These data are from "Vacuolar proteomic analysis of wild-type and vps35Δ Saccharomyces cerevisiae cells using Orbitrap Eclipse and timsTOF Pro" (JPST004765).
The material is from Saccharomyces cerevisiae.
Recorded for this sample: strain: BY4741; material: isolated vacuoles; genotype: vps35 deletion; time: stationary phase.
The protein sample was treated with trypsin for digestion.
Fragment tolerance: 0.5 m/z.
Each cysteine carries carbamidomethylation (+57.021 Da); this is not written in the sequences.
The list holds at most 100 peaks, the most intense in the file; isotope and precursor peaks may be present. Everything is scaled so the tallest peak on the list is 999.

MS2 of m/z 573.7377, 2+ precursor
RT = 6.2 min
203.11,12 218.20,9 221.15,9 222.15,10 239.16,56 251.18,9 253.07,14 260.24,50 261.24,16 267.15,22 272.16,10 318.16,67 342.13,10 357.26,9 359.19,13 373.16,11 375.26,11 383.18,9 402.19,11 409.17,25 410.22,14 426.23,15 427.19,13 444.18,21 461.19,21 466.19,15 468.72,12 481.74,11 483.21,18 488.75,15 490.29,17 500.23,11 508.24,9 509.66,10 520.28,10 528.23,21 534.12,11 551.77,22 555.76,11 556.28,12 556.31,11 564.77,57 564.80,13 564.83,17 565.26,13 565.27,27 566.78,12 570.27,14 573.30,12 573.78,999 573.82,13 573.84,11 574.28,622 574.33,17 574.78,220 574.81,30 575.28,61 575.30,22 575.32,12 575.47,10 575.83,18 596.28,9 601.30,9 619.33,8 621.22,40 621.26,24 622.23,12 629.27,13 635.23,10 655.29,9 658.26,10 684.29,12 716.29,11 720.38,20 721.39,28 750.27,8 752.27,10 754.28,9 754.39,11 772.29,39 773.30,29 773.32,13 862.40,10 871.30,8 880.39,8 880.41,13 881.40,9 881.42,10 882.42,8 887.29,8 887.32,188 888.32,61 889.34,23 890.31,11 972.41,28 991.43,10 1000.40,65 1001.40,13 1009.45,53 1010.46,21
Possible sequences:
1. HECTEDDLK (99%)
Modifications: only the fixed ones; Elemental formula: C45H71N13O20S; Calculated monoisotopic mass: 1145.4659 Da; Bond coverage: 8 of 8; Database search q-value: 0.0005; Species: Saccharomyces cerevisiae
Fragment ions: 260.24 y2, 375.26 y3, 490.29 y4, 619.33 y5, 720.38 y6, 880.41 y7, 1009.45 y8, 267.15 b2, 427.19 b3, 528.23 b4, 772.29 b6, 887.32 b7, 444.18 b7^2, 1000.40 b8, 357.26 y3-H2O, 601.30 y5-H2O, 862.40 y7-H2O, 991.43 y8-H2O, 409.17 b3-H2O, 754.28 b6-H2O, 239.16 a2, 629.27 a5, 972.41 a8, 564.77 parent-H2O^2, 881.40 y7+i, 888.32 b7+i, 1001.40 b8+i, 1010.46 y8+i